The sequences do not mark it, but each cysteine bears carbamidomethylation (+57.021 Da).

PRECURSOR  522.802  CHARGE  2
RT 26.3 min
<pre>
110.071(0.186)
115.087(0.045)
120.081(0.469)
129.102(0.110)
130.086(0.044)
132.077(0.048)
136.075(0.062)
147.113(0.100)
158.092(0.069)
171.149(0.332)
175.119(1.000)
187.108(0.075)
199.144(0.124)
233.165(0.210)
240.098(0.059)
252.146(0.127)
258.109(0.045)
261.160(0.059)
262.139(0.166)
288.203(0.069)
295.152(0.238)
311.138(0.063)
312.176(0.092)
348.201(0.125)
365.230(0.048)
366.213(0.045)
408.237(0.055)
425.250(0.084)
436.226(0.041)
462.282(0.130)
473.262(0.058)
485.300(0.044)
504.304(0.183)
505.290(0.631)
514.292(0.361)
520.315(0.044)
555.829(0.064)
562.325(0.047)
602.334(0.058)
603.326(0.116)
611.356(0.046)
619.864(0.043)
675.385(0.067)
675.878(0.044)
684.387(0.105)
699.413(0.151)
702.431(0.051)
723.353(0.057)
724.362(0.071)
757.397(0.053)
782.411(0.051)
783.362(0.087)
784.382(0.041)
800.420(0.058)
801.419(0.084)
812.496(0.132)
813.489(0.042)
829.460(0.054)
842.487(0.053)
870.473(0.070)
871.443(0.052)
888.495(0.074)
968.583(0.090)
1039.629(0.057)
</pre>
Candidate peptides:
* RGEFIPGLR, probability 99%
Modifications: none
Chemical formula: C47H77N15O12
Cleavages seen: 5 of 8
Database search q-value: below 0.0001
Neutral mass: 1043.589 Da
Peaks accounted for: F immonium = 120.081, y1-17 = 158.092, y1 = 175.119, y2 = 288.203, y4-17 = 425.250, precursor-17^2 = 514.292, b5 = 603.326, y6 = 702.431, b7 = 757.397, a8 = 842.487, b8 = 870.473, y8 = 888.495
Looks chimeric with: VVEQAAGVLGKPELR (3+, m/z 522.64): b2 = 199.144, y6 = 699.413, y7 = 812.496, y9 = 968.583, y10 = 1039.629

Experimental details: Sample organism: Scophthalmus maximus. Sample conditions: material: liver lipid droplets; time: 48 hours post-injection; treatment: PBS injection (control). Proteolysis was carried out with trypsin. Acquisition: HCD on Q Exactive HF.